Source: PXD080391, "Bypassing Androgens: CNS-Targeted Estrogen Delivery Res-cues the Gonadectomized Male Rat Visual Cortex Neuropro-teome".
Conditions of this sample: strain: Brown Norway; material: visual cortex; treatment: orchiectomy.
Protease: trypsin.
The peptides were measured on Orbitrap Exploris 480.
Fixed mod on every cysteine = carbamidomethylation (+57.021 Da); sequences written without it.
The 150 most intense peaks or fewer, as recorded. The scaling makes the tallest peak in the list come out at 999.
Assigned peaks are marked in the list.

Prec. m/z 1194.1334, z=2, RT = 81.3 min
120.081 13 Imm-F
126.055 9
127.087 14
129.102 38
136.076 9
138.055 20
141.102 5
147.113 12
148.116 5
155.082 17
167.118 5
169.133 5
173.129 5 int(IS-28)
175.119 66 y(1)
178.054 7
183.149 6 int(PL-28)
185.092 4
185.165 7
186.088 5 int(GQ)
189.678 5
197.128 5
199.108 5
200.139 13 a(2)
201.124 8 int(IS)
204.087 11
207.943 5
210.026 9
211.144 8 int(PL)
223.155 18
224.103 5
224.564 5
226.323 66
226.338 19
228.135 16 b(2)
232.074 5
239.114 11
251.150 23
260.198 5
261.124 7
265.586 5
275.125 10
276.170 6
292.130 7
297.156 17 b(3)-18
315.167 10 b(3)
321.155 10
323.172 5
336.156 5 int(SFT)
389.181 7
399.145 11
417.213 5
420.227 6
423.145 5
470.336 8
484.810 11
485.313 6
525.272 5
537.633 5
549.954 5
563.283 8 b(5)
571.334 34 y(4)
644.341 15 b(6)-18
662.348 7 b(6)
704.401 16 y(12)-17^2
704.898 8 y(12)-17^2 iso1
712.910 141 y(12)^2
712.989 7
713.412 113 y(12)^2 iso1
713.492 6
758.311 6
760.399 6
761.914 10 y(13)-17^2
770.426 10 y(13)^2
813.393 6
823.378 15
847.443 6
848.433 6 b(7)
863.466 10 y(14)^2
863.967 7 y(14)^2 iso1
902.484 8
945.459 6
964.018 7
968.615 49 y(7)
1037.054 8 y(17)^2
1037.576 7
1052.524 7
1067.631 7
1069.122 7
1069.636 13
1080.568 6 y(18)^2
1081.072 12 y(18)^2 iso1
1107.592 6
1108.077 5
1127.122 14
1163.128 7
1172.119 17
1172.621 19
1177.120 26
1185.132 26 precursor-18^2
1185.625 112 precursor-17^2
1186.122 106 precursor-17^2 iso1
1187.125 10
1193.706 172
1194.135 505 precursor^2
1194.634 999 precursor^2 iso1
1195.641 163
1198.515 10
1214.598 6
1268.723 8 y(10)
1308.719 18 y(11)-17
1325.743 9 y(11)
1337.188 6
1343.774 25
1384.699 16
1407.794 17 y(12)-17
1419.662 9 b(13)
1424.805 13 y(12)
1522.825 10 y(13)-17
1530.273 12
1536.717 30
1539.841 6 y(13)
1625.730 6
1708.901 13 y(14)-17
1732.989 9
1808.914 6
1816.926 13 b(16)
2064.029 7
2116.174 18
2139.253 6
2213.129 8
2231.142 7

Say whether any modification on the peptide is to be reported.
The answer is no.

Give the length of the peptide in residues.
It has 20 residues.

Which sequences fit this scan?
NISFTVWDVGGQDKIRPLWR (99%)

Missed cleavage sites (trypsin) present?
Number missed: 1, directly after K14.